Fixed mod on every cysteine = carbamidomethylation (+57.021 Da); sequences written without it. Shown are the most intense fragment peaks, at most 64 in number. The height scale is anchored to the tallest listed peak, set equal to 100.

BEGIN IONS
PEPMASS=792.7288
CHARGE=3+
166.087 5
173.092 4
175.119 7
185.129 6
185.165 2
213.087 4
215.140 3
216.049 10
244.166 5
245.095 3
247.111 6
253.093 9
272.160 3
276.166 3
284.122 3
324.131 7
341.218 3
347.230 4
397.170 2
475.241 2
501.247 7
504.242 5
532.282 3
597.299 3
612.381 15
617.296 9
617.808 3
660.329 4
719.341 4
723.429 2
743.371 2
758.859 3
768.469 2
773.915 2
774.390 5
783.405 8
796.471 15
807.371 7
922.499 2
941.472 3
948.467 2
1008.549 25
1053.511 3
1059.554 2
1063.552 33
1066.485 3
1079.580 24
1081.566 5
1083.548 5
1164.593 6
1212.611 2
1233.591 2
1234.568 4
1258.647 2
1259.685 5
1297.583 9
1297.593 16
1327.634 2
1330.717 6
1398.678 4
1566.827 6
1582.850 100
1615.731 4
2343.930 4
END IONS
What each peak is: b_10 at 1008.549 | b_11 at 1079.580 | y_11 at 1297.593 | b_8 at 796.471 | b_6 at 612.381 | y_7 at 807.371 | y_4 at 504.242 | y_6 at 660.329 | y_9 at 1053.511 | a_8 at 768.469 | int PSPD at 397.170 | y_7-CH4SO at 743.371 | y_11-CH4SO at 1233.591
Possible peptides:
#1 RVVVSAPSPDAPM(ox)FVM(ox)GVNQDK (fairly confident)
Modified residues: oxidation on M13 and oxidation on M16
Mass error: +1.4 ppm
Cleavages seen: 8 of 21
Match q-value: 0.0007
From protein: Glyceraldehyde-3-phosphate dehydrogenase 2 (gapdh-2, Q5MJ86)
Taxon: Danio rerio
Observed mass: 2375.165 Da

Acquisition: Sample from Danio rerio. The sample: material: regenerating mandible tissue. Proteolytic enzyme: trypsin. Data acquired on Q Exactive HF. Charge deconvolution was applied to those fragments whose charge was readable.